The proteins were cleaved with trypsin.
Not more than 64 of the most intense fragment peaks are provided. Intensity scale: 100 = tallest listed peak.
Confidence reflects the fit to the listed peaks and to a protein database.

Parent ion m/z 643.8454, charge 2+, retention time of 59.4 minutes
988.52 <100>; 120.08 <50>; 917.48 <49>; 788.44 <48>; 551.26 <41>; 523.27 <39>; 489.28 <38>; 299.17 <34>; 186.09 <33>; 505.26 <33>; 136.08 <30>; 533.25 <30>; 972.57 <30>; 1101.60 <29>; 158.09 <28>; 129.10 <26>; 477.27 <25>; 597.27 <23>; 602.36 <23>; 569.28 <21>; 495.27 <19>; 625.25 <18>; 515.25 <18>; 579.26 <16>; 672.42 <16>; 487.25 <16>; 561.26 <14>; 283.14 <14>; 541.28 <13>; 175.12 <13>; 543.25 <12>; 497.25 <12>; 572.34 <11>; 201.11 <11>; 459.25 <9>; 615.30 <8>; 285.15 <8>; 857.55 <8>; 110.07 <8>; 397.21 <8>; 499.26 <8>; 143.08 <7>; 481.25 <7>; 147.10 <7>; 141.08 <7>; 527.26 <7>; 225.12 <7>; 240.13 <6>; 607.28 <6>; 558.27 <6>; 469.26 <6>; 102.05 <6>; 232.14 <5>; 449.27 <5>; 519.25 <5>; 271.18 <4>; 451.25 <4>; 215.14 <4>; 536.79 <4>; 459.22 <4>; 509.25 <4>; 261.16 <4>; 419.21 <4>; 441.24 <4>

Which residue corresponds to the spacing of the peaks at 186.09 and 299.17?
Gap 113.08: leucine or isoleucine (L/I), residue mass 113.08.

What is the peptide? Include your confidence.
{"NALAEWLGTVGR": "99%"}

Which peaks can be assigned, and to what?
* 175.12 = y1
* 232.14 = y2
* 489.28 = y5
* 602.36 = y6
* 788.44 = y7
* 917.48 = y8
* 988.52 = y9
* 1101.60 = y10
* 186.09 = b2
* 299.17 = b3
* 158.09 = a2
* 271.18 = a3
* 102.05 = immonium E

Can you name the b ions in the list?
b2 and b3.